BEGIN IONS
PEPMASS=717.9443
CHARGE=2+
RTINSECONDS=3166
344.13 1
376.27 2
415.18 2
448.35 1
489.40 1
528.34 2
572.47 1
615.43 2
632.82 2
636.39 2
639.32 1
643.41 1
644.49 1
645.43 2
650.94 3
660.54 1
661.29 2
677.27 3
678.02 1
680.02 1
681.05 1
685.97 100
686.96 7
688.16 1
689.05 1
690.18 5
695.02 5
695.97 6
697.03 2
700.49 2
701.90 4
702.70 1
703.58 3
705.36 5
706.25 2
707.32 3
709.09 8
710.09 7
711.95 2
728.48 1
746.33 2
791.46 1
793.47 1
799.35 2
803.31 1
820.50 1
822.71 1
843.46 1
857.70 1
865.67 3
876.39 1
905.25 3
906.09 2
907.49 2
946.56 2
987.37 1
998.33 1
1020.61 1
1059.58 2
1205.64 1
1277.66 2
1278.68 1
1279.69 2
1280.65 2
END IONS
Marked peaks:
* 636.39 = y_3+ +M(+15.99)LK(+229.16)
* 707.32 = y_4+ +A
* 528.34 = b_3+ +(+229.16)-NAL
* 700.49 = a_5+
* 709.09 = precursor-H2O++
Peptide: (+229.16)-NALSLAM(+15.99)LK(+229.16)
Estimated probability: 90%
Mass error: +4.1 ppm | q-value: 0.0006 | Residues the ladder does not order: N1-L3, S4-L5, M7-K9

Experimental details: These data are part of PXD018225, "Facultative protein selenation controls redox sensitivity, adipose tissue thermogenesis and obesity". The sample is from Mus musculus. The proteins had been digested by trypsin. Fragmentation: CID; instrument: LTQ Orbitrap Velos. Fragment tolerance: 0.5 m/z.